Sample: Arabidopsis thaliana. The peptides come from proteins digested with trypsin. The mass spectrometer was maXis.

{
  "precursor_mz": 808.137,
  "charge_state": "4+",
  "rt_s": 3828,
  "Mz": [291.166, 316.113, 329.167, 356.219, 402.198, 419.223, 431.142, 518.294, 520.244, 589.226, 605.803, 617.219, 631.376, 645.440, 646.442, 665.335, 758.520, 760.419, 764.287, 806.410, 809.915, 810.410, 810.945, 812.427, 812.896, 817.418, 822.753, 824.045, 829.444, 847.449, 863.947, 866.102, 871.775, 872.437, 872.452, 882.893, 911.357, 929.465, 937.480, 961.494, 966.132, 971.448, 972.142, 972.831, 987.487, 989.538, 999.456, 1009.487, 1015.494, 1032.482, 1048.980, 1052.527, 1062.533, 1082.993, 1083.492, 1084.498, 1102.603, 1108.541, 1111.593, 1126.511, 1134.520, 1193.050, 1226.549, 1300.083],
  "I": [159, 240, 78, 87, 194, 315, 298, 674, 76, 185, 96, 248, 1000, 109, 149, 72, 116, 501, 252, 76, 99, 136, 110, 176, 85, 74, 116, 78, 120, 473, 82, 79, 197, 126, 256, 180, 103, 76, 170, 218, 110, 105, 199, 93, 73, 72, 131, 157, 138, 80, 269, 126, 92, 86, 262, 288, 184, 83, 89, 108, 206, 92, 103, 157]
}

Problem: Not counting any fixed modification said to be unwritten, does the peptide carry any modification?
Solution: No, none to report.

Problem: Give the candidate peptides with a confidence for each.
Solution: DAEDWFFSKTEELNREVATNSELVQSGK
Estimated probability: 99%

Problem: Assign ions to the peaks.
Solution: 631.376 = y_6+ | 518.294 = y_5+ | 760.419 = y_7+ | 847.449 = y_8+ | 419.223 = y_4+ | 431.142 = b_4+ | 1084.498 = b_18++ | 1048.980 = b_17++ | 764.287 = b_6+ | 617.219 = b_5+ | 316.113 = b_3+ | 961.494 = y_9+ | 972.142 = y_25+++ | 871.775 = y_23+++ | 402.198 = y_4-NH3+ | 589.226 = a_5+ | 937.480 = y_17++ | 291.166 = y_3+ | 1300.083 = b_22++ | 1052.527 = y_19++ | 829.444 = y_8-H2O+ | 822.753 = y_22+++ | 1126.511 = b_19-NH3++ | 1226.549 = b_21-H2O++ | 911.357 = b_7+ | 1062.533 = y_10+ | 824.045 = b_21+++

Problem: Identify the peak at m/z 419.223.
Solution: It is y_4+ at m/z 419.223: the last 4 residues (QSGK), charge 1+.